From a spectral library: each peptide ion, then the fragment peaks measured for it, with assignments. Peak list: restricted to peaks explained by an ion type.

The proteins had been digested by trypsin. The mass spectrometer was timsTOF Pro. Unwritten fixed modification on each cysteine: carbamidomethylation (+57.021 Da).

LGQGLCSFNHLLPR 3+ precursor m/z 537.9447
- 272.168=76 <y2>
- 385.248=40 <y3>
- 448.759=21 <y7++>
- 498.333=64 <y4>
- 572.287=23 <y9++>
- 628.829=41 <y10++>
- 635.394=71 <y5>
- 657.338=65 <y11++>
- 712.844=22 <y12-NH3++>
- 741.374=20 <y13-NH3++>
- 749.440=100 <y6>
- 896.498=34 <y7>
- 983.526=59 <y8>
- 1143.566=48 <y9>
Reliability: 99%

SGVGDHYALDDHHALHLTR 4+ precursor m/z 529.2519
- 389.243=31 <y3>
- 424.243=31 <y7++>
- 473.173=24 <GDHY internal>
- 526.305=60 <y4>
- 607.799=19 <y10++>
- 624.301=30 <y16+++>
- 634.261=22 <b12++>
- 639.385=64 <y5>
- 664.339=19 <y11++>
- 699.862=52 <y12++>
- 710.420=100 <y6>
- 772.887=25 <y13-NH3++>
- 847.474=43 <y7>
Reliability: 99%

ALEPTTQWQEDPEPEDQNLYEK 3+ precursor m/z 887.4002
- 314.164=13 <b3>
- 411.216=14 <b4>
- 494.257=8 <b5-H2O>
- 559.210=10 <WQED internal>
- 568.261=95 <y9++>
- 568.765=100 <y9++ isotope>
- 613.315=9 <b6>
- 614.285=7 <PTTQW internal>
- 666.339=7 <y5>
- 681.304=53 <y11++>
- 723.355=7 <b7-H2O>
- 730.314=7 <y12-NH3++>
- 741.367=18 <b7>
- 794.395=15 <y6>
- 858.357=12 <y14-H2O++>
- 909.424=7 <y7>
- 927.445=29 <b8>
- 1024.443=10 <y16++>
- 1038.456=9 <y8>
- 1135.517=50 <y9>
- 1165.505=14 <y19-NH3++>
- 1184.544=14 <b10>
- 1299.558=11 <b11>
Reliability: 99%